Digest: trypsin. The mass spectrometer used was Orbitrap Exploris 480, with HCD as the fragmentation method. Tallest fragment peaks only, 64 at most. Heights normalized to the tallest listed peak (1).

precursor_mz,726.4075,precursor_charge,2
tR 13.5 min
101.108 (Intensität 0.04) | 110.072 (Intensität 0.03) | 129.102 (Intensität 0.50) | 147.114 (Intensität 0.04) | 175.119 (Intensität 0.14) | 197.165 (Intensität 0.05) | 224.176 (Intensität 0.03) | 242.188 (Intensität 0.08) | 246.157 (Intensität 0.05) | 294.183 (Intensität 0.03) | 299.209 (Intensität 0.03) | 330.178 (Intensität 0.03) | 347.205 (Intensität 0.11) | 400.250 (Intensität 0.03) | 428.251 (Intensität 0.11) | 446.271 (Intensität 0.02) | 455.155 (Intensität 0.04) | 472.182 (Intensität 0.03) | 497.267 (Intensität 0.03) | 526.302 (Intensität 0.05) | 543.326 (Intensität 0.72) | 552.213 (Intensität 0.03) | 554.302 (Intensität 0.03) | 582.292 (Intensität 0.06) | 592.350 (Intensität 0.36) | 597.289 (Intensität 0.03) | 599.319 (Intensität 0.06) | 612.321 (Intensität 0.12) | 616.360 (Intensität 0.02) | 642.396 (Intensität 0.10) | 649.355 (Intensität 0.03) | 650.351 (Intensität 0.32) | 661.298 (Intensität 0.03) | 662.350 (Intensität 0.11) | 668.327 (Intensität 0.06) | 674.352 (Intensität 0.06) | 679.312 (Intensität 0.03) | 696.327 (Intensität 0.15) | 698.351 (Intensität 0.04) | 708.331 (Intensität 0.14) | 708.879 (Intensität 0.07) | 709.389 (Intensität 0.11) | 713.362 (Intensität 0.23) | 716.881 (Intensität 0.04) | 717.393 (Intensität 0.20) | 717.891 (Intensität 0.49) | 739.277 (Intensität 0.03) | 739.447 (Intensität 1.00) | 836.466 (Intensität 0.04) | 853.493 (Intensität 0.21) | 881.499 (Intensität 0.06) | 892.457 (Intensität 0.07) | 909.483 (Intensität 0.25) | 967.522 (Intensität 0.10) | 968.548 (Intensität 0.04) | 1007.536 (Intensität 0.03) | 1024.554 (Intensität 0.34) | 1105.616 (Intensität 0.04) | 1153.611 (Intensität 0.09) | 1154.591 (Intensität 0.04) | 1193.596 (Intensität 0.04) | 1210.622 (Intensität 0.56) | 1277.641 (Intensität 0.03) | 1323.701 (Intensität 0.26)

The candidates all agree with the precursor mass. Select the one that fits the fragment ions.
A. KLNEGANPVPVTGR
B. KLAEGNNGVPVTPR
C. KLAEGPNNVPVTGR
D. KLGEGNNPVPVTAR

Option D.

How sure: 99%
Annotation: 175.12 is y1, 246.16 is y2, 347.21 is y3, 446.27 is y4, 543.33 is y5, 642.40 is y6, 739.45 is y7, 853.49 is y8, 967.52 is y9, 1024.55 is y10, 1153.61 is y11, 1210.62 is y12, 1323.70 is y13, 662.35 is y13²⁺, 242.19 is b2, 299.21 is b3, 428.25 is b4, 599.32 is b6, 713.36 is b7, 909.48 is b9, 1105.62 is b11, 330.18 is y3-NH3, 526.30 is y5-NH3, 836.47 is y8-NH3, 1007.54 is y10-NH3, 1193.60 is y12-NH3, 224.18 is b2-H2O, 582.29 is b6-NH3, 696.33 is b7-NH3, 892.46 is b9-NH3, 101.11 is a1, 717.39 is precursor-H2O²⁺, 717.89 is precursor-NH3²⁺, 294.18 is PVP internal